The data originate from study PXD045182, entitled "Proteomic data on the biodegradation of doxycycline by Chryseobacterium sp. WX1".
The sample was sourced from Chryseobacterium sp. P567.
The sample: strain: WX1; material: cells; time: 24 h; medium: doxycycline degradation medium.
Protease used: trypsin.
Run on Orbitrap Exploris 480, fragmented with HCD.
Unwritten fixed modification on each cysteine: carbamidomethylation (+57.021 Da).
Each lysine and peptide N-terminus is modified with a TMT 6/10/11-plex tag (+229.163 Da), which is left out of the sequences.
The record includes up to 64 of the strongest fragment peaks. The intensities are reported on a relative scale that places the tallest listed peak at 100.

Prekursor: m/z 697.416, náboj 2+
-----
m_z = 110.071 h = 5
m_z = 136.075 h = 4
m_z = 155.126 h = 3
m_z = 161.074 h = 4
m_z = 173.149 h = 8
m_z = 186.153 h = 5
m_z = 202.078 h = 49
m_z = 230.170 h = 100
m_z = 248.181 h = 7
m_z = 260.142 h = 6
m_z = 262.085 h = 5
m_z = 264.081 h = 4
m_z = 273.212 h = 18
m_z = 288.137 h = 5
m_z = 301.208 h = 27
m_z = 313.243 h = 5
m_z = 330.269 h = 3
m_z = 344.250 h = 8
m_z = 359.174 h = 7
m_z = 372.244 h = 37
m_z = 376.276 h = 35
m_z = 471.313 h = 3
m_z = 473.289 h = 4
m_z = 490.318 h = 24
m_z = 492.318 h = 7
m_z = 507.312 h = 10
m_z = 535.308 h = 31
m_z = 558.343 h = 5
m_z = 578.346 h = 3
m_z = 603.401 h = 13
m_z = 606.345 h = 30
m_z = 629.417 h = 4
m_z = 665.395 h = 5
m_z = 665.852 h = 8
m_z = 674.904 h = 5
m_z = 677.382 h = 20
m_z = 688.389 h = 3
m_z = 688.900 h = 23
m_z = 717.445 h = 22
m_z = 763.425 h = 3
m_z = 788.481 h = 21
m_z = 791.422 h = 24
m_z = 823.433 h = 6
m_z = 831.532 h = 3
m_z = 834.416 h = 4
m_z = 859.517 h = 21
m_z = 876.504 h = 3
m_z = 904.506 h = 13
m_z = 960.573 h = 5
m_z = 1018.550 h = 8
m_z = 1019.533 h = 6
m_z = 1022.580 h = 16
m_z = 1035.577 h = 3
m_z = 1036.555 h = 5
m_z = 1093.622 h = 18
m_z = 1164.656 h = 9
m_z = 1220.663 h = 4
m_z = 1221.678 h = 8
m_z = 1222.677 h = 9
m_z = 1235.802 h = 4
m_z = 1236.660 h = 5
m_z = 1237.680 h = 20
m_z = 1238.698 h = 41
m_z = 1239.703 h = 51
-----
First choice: AAYAANLNK (near certain, 99%)
Modified residues: only the fixed ones
Elemental formula: C57[13C]8H106N14[15N]2O17
Calculated mass: 1392.8131 Da
Cleavages seen: 8 of 8
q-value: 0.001
Protein: Superoxide dismutase (EG352_16895, A0A1Z3W7F0)
Residues: 52-60
Peptide ends: one end was not made by the enzyme
Assigned peaks:
136.075 → imm(Y)
230.170 → intact tag
273.212 → a1
301.208 → b1
344.250 → a2
372.244 → b2
376.276 → y1
473.289 → y2-NH3
490.318 → y2
507.312 → a3
535.308 → b3
578.346 → a4
603.401 → y3
606.345 → b4
677.382 → b5
688.900 → p-NH3²⁺
717.445 → y4
763.425 → a6
788.481 → y5
791.422 → b6
859.517 → y6
904.506 → b7
1018.550 → b8
1022.580 → y7
1093.622 → y8